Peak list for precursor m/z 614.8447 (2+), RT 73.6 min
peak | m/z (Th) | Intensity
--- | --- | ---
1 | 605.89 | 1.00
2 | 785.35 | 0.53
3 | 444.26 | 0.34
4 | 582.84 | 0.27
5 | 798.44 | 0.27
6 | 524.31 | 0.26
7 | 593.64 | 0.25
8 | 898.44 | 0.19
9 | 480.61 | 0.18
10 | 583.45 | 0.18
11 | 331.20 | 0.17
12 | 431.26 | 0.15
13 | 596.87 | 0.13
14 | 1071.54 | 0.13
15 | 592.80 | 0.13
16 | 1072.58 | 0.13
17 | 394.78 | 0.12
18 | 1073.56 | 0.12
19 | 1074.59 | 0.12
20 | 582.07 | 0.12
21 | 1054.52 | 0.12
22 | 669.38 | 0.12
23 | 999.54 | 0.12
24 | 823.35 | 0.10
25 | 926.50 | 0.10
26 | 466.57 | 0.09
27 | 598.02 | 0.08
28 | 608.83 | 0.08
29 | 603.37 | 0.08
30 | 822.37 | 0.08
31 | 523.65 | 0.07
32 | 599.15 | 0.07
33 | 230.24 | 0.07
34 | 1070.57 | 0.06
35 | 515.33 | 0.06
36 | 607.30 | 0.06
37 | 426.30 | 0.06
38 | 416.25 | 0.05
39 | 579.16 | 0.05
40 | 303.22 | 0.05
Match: (+229.16)-TLPQEQQR
Confidence in the match: 99%
Chemical formula: C49[13C]4H90N15[15N]O17
Peak annotations:
331.20 b(1)
416.25 a(2)
426.30 b(2)-H2O
431.26 y(3)
444.26 b(2)
524.31 b(3)-NH3
605.89 p-H2O^2+
669.38 b(4)
785.35 y(6)
798.44 b(5)
898.44 y(7)
926.50 b(6)
1054.52 b(7)

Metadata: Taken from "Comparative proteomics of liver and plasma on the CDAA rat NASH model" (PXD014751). The sample material stems from Rattus norvegicus. Recorded for this sample: strain: Han Wistar (RjHan:WI); time: 12 weeks on diet; diet: CDAA and CSAA animals mixed in one TMT plex. Proteolysis was carried out with trypsin. Spectra were recorded on Orbitrap Fusion Lumos using CID fragmentation. Fragment masses are of low resolution, good to about 0.5 m/z.